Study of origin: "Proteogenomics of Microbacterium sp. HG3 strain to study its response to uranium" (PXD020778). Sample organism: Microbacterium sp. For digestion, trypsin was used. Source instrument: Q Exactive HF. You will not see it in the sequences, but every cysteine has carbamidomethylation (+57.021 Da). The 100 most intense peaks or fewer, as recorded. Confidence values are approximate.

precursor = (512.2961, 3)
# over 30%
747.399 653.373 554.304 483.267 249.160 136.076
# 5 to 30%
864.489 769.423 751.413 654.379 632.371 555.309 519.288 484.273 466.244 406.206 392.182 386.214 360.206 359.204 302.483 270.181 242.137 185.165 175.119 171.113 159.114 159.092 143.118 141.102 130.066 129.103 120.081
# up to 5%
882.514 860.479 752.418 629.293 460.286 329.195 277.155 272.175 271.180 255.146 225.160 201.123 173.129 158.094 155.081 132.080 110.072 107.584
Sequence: LGVIGGAGGSLVAPGGPR, probability 99%
Mods: none
Formula: C67H115N21O20
Monoisotopic mass: 1533.8627 Da
Backbone bonds with an ion: 10 of 17
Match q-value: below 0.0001
Precursor neutral mass: 1533.866 Da
Assigned peaks:
a2: 143.118
int PG: 155.081
y1-NH3: 158.094
b2: 171.113
int SL-CO: 173.129
y1: 175.119
int SL: 201.123
y5 2+: 242.137
y2-NH3: 255.146
b3: 270.181
y2: 272.175
y3: 329.195
y4: 386.214
y5-NH3: 466.244
y5: 483.267
y5 13C: 484.273
y6: 554.304
y6 13C: 555.309
y7: 653.373
y7 13C: 654.379
b10-H2O: 751.413
b10-H2O 13C: 752.418
b10: 769.423
b11-H2O: 864.489
b11: 882.514